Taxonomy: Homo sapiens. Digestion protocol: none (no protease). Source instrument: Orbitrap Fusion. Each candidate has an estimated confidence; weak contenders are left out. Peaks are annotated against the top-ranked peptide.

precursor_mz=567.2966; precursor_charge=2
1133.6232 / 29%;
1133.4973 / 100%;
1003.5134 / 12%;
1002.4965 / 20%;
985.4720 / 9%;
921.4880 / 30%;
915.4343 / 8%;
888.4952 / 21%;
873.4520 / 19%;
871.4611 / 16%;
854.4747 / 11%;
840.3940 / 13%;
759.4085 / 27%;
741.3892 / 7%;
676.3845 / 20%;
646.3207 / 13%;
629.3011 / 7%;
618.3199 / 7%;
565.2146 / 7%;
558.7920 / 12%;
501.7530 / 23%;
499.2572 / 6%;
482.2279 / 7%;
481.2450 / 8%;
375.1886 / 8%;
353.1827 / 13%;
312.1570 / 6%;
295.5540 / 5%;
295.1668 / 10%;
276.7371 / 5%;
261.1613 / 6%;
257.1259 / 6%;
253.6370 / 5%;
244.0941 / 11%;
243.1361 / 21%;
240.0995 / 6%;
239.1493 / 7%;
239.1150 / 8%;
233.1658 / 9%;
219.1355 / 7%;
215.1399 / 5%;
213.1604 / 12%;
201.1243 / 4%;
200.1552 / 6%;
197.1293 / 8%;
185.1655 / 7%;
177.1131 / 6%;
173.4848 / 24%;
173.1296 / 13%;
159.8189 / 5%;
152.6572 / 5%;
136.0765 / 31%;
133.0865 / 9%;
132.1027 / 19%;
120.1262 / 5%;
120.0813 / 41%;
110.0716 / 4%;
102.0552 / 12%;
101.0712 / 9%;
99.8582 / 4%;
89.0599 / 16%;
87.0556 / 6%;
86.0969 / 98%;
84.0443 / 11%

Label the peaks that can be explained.
132.1027 (y(1) +I) | 375.1886 (y(3) +NE) | 257.1259 (b(2) +QQ) | 499.2572 (b(4) +LE) | 646.3207 (b(5) +F) | 759.4085 (b(6) +L) | 873.4520 (b(7) +N) | 1002.4965 (b(8) +E) | 243.1361 (y(2)-H2O) | 618.3199 (y(5)-NH3) | 239.1150 (b(2)-H2O) | 240.0995 (b(2)-NH3) | 353.1827 (b(3)-NH3) | 481.2450 (b(4)-H2O) | 482.2279 (b(4)-NH3) | 629.3011 (b(5)-NH3) | 985.4720 (b(8)-NH3) | 101.0712 (a(1)) | 233.1658 (int(FL-CO)) | 244.0941 (int(NE)) | 261.1613 (int(FL)) | 84.0443 (imm. E-H2O) | 86.0969 (imm. L/I) | 87.0556 (imm. N) | 102.0552 (imm. E) | 120.0813 (imm. F)

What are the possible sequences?
  QQLEFLNEI: 0.99

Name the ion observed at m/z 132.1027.
The annotation at m/z 132.1027 is y(1), which stands for the last residue (I), charge 1+.

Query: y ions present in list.
y1 and y3.

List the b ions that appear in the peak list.
b2, b4, b5, b6, b7 and b8.